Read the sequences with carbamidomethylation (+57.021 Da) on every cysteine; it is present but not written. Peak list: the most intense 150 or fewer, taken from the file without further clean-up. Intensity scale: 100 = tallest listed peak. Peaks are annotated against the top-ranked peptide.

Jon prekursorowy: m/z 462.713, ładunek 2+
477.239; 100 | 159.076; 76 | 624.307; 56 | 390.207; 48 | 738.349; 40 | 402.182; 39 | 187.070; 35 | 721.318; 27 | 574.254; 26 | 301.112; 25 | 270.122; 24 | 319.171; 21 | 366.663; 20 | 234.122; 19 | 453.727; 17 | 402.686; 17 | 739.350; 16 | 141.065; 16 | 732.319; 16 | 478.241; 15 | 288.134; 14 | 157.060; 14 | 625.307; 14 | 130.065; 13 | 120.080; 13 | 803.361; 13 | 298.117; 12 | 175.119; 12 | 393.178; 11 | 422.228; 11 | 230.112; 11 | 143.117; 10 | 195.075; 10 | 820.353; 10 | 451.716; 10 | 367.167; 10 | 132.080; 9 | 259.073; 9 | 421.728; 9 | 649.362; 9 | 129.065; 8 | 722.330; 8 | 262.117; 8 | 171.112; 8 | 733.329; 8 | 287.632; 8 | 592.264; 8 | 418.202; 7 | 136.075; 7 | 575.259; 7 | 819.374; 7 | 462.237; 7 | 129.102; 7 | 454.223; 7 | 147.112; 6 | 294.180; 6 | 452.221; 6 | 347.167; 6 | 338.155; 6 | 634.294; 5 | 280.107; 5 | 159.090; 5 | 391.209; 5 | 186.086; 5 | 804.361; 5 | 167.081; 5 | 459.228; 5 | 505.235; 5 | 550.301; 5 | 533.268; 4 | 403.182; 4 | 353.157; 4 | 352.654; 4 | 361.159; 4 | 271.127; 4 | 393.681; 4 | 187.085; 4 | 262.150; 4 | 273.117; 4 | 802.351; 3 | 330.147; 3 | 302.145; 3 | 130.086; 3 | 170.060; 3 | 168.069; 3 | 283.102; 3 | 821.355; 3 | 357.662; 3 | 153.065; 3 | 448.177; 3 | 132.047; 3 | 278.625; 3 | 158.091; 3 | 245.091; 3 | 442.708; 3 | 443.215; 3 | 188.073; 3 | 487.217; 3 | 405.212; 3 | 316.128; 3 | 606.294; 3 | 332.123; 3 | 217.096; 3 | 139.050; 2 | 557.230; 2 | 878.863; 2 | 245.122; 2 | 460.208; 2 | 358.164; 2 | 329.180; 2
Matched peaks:
mz,ion
175.12,y1 +R
262.15,y2 +S
319.17,y3 +G
390.21,y4 +A
477.24,y5 +S
624.31,y6 +F
738.35,y7 +N
187.07,b2 +DA
301.11,b3 +N
448.18,b4 +F
158.09,y1-17
245.12,y2-17
302.15,y3-17
459.23,y5-18
460.21,y5-17
606.29,y6-18
721.32,y7-17
283.10,b3-18
159.08,a2
273.12,a3
129.07,internal-AG
186.09,internal-AN
234.12,internal-NF-28
262.12,internal-NF
120.08,immonium F
188.07,b2 13C
391.21,y4 13C
478.24,y5 13C
625.31,y6 13C
739.35,y7 13C
Suggested sequence: DANFSAGSR (prob. 0.99)
Matched intensity: 49%
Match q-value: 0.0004
Measured neutral mass: 923.411 Da

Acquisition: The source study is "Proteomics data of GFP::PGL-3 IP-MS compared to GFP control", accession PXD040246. Derived from Caenorhabditis elegans. Sample details: material: embryos; treatment: heat stress (26 °C); extract: GFP-Trap immunoprecipitation. Digest: trypsin. Fragmentation: HCD; instrument: Orbitrap Exploris 480.